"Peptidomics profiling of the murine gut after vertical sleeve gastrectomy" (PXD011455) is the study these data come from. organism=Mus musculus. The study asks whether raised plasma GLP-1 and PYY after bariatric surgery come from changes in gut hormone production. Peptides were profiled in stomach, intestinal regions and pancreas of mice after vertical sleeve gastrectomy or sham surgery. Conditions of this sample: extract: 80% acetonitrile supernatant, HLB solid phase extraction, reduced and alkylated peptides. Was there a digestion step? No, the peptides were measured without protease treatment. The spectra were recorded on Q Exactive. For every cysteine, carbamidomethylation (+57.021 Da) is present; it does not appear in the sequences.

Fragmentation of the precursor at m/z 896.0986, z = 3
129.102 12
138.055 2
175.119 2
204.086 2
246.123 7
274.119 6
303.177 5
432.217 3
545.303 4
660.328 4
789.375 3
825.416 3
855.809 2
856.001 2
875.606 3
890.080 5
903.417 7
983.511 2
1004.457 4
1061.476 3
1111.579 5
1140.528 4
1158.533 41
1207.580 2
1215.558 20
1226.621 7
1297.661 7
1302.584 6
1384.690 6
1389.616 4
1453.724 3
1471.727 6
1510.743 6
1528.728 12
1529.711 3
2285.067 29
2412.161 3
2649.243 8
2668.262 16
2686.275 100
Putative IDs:
#1 SWKPRSQLQDASSGPGTNEDLEQR (0.99)
Mods: none; Formula: C111H176N36O42; Theoretical neutral mass: 2685.2743 Da; Intensity explained: 83%; Cleavages seen: 17 of 23; Protein: Gastrin (Gast, P48757); Residues: 22-45; Measured neutral mass: 2685.274 Da; Order not fixed by the main ion series: S1-W2, P4-Q9
Peak assignments: 175.119 [y1]; 246.123 [a2]; 274.119 [b2]; 303.177 [y2]; 432.217 [y3]; 545.303 [y4]; 660.328 [y5]; 789.375 [y6]; 890.080 [p-H2O+++]; 903.417 [y7]; 1004.457 [y8]; 1061.476 [y9]; 1111.579 [b9]; 1140.528 [y10-H2O]; 1158.533 [y10]; 1215.558 [y11]; 1226.621 [b10]; 1297.661 [b11]; 1302.584 [y12]; 1384.690 [b12]; 1389.616 [y13]; 1453.724 [b13-H2O]; 1471.727 [b13]; 1510.743 [b14-H2O]; 1528.728 [b14]; 2285.067 [y21]; 2686.275 [p]